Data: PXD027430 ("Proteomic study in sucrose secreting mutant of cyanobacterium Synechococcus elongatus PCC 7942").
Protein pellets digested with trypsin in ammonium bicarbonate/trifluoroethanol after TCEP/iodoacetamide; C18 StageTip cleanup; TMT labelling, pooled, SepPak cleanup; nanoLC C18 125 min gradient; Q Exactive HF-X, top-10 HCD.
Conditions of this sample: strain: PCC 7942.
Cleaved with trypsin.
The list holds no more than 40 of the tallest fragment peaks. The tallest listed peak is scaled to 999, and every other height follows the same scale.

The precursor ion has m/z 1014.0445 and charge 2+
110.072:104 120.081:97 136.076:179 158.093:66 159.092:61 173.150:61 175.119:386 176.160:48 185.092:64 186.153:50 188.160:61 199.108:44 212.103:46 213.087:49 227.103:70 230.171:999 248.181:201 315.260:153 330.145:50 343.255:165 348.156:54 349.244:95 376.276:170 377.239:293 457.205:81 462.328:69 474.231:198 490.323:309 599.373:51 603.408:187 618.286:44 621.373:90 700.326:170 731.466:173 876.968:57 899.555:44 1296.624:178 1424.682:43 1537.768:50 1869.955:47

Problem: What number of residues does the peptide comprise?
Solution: The peptide has 15 residues.

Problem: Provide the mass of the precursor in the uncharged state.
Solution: 2026.074 Da, obtained as 2 × (m/z − 1.00728).

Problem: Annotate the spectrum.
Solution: y1+ = 175.119; y4+ = 474.231; y6+ = 700.326; y11+ = 1296.624; y12+ = 1424.682; y13+ = 1537.768; b1+ = 377.239; b2+ = 490.323; b3+ = 603.408; b4+ = 731.466; b6+ = 899.555; y1-NH3+ = 158.093; y4-NH3+ = 457.205; a1+ = 349.244; a2+ = 462.328; internal PS = 185.092; internal EP-CO = 199.108; internal EP = 227.103; immonium F = 120.081; immonium W = 159.092; intact tag = 230.171

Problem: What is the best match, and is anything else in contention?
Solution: (tmt)-FLIQPAWLEPEPSDR (0.99)

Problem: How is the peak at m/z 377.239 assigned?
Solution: What appears at m/z 377.239 is b1+, namely the first residue (F), charge 1+.

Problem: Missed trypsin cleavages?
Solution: No site was missed.